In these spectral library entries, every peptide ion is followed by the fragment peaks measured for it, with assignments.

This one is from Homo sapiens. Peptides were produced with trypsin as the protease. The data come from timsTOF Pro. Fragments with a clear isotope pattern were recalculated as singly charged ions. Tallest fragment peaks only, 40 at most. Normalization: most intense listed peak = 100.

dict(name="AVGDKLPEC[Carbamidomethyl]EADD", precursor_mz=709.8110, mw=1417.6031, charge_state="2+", peaks=[(270.109, 6), (320.105, 6, "y3"), (361.118, 6, "internal C[Carbamidomethyl]EA"), (414.223, 7), (431.127, 5), (471.256, 14, "b5"), (476.143, 8, "internal C[Carbamidomethyl]EAD"), (499.771, 7), (567.329, 6), (577.278, 12), (584.338, 45, "b6"), (592.179, 6), (602.345, 7), (609.184, 8, "y5"), (618.335, 6), (637.737, 5), (681.385, 5, "b7"), (696.337, 5), (702.240, 15, "internal PEC[Carbamidomethyl]EAD"), (810.437, 6, "b8"), (811.440, 9), (817.263, 7, "y7-H2O"), (835.277, 46, "y7"), (838.402, 5), (970.461, 11, "b9"), (1000.442, 9), (1008.500, 8), (1099.490, 5), (1099.517, 14, "b10"), (1100.510, 14), (1115.482, 9), (1116.471, 6), (1170.530, 7, "b11"), (1171.551, 11), (1248.508, 24, "y11"), (1399.595, 6), (1418.603, 100, "precursor"), (1418.709, 16), (1582.715, 7), (1935.897, 6)])
Certainty: secure, 99%

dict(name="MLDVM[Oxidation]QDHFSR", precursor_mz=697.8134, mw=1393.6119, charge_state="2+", peaks=[(312.152, 3), (360.158, 36, "b3"), (409.220, 8, "y3"), (431.235, 6, "a4"), (459.228, 8, "b4"), (475.225, 4, "internal LDVM[Oxidation]"), (546.280, 27, "y4"), (592.776, 3), (606.261, 4, "b5"), (637.285, 3), (657.808, 4), (661.305, 15, "y5"), (667.296, 2), (668.838, 3), (688.381, 3), (689.856, 3), (761.378, 3), (789.364, 32, "y6"), (791.377, 3), (846.382, 3), (872.404, 32, "y7-CH4SO"), (923.414, 3), (936.401, 30, "y7"), (971.471, 17, "y8-CH4SO"), (1035.467, 25, "y8"), (1041.487, 3), (1068.495, 3), (1069.467, 6), (1069.479, 3, "b9-CH4SO"), (1085.501, 15), (1086.500, 19, "y9-CH4SO"), (1150.495, 48, "y9"), (1173.554, 3), (1199.586, 10, "y10-CH4SO"), (1263.577, 25, "y10"), (1330.623, 21), (1377.597, 5), (1394.620, 100, "precursor"), (1394.698, 17), (1396.734, 6)])
Certainty: secure, 99%

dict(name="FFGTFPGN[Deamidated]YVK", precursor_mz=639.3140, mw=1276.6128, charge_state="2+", peaks=[(267.147, 20, "a2"), (288.131, 10), (290.131, 10), (295.141, 11, "b2"), (339.235, 8), (357.247, 14), (359.247, 10), (409.246, 23, "y3"), (433.173, 11, "internal PGN[Deamidated]Y"), (483.749, 9), (485.341, 12), (487.266, 15), (504.244, 13), (532.247, 15), (541.251, 14), (553.254, 9), (554.274, 12), (581.283, 11, "y5"), (582.287, 18), (582.817, 8), (598.429, 14), (661.347, 8), (678.345, 100, "y6"), (686.353, 8), (717.387, 9), (726.887, 10), (745.401, 40), (745.494, 12), (790.429, 9), (808.402, 8, "y7-NH3"), (814.411, 10), (825.418, 32, "y7"), (826.409, 10), (966.468, 9, "y9-NH3"), (983.483, 49, "y9"), (1052.557, 8), (1078.579, 8), (1111.537, 17), (1130.572, 14, "y10"), (1277.719, 22)])
Certainty: secure, 98%

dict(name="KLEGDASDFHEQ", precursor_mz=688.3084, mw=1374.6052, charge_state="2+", peaks=[(336.134, 18), (371.222, 19, "b3"), (378.145, 19), (383.162, 28), (413.173, 19, "y3"), (428.142, 19), (442.295, 25), (445.210, 20), (475.173, 28), (526.258, 21, "b5-NH3"), (531.738, 22), (550.762, 19, "b10++"), (560.244, 22, "y4"), (561.252, 61), (565.815, 25), (566.260, 21), (614.315, 53, "b6"), (636.822, 23), (647.409, 19), (657.293, 42), (672.278, 21), (680.300, 78), (780.375, 22), (812.842, 22), (814.337, 38), (816.372, 30, "b8"), (833.337, 44, "y7"), (845.456, 18), (963.444, 25, "b9"), (971.458, 38), (972.491, 48), (987.368, 25, "y9-H2O"), (989.386, 19), (1005.380, 45, "y9"), (1116.436, 40, "y10-H2O"), (1134.433, 31, "y10"), (1247.531, 20, "y11"), (1300.560, 100), (1357.601, 57), (1374.734, 75)])
Certainty: secure, 99%